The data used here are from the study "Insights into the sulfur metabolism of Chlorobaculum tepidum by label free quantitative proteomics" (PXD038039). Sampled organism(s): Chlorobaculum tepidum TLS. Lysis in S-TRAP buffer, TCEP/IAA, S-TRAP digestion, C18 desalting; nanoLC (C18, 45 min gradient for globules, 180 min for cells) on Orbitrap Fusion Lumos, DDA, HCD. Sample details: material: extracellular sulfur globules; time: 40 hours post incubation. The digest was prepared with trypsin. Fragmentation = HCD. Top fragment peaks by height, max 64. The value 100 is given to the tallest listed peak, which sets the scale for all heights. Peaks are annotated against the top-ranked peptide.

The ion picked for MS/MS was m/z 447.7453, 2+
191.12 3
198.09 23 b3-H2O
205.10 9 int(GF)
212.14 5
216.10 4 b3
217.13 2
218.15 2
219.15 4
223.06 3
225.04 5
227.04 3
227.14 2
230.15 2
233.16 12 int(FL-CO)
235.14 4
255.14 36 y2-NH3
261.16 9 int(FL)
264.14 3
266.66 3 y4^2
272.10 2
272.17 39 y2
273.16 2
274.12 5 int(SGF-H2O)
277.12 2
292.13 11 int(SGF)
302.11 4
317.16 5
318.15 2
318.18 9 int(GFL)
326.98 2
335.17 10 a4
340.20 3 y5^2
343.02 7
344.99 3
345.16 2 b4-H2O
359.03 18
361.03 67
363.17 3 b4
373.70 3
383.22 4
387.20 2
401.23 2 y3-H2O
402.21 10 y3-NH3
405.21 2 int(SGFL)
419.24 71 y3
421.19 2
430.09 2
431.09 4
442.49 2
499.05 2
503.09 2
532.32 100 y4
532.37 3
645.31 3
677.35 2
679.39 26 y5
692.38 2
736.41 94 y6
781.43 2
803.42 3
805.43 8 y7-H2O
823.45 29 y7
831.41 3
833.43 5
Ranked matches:
- ASGFLFPR | secure, 99%
Modified residues: none
Calculated mass: 893.4759 Da
Precursor error: +0.1 ppm
Share of listed intensity explained: 73%
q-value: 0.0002
Residues whose order the peaks leave open: P7-R8